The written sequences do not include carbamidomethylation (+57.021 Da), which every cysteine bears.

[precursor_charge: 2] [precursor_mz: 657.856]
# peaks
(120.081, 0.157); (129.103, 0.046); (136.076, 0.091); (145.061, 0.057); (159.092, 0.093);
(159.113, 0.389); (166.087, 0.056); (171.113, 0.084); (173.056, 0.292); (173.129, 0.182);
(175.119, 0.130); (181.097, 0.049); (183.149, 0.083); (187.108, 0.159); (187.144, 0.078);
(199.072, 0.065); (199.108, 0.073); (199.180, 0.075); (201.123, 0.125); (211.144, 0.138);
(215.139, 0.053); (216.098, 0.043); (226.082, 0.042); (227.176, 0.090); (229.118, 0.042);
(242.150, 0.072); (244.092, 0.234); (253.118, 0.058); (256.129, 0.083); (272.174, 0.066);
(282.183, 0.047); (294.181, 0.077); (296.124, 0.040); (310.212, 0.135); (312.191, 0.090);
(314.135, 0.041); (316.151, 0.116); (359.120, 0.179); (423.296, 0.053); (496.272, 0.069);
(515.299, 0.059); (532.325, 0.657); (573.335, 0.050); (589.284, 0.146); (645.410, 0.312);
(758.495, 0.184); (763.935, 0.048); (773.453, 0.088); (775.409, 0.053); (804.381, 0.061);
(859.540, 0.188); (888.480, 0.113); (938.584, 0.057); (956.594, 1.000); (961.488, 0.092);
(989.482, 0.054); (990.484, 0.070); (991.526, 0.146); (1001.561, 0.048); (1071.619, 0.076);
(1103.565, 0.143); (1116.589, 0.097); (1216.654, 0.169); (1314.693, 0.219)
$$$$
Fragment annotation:
m/z 175.119: y1+ +R
m/z 532.325: y4+ +PLF
m/z 645.410: y5+ +L
m/z 758.495: y6+ +L
m/z 859.540: y7+ +T
m/z 956.594: y8+ +P
m/z 1071.619: y9+ +D
m/z 173.056: b2+ +DG
m/z 244.092: b3+ +A
m/z 359.120: b4+ +D
m/z 515.299: y4-NH3+
m/z 938.584: y8-H2O+
m/z 226.082: b3-H2O+
m/z 145.061: a2+
m/z 216.098: a3+
m/z 171.113: internal PT-CO
m/z 181.097: internal PT-H2O
m/z 183.149: internal LP-CO
m/z 187.144: internal TL-CO
m/z 199.108: internal PT
m/z 199.180: internal LL-CO
m/z 211.144: internal LP
m/z 215.139: internal TL
m/z 227.176: internal LL
m/z 294.181: internal PTL-H2O
m/z 296.124: internal DPT-H2O
m/z 312.191: internal PTL
m/z 314.135: internal DPT
m/z 120.081: immonium F
Top candidate: DGADPTLLPLFR
Probability: 99%
Close rivals: none
Modified residues: none
Elemental formula: C60H95N15O18
Calculated monoisotopic mass: 1313.6980 Da
Share of listed intensity explained: 57%
Source protein: EF-hand domain-containing protein (SMACR_04280, A0A8S9A3X5)
Location: 149-160
Species: Sordaria macrospora
Neutral mass: 1313.697 Da
Order taken from the database: D1-G2, P9-F11

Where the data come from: The biological material was derived from Sordaria macrospora. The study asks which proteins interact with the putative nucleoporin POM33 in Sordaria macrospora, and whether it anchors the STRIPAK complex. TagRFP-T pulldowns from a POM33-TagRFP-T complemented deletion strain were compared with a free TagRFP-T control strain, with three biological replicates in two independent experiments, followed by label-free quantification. Experimental condition: material: mycelium; medium: biomalt maize medium (BMM), liquid; time: 3 days growth; extract: anti-TagRFP-T pulldown, in-gel tryptic digest. Peptides were produced with trypsin as the protease. What were the spectra measured on? Q Exactive HF. Fragment m/z values are singly charged equivalents where a charge could be assigned, and as recorded otherwise.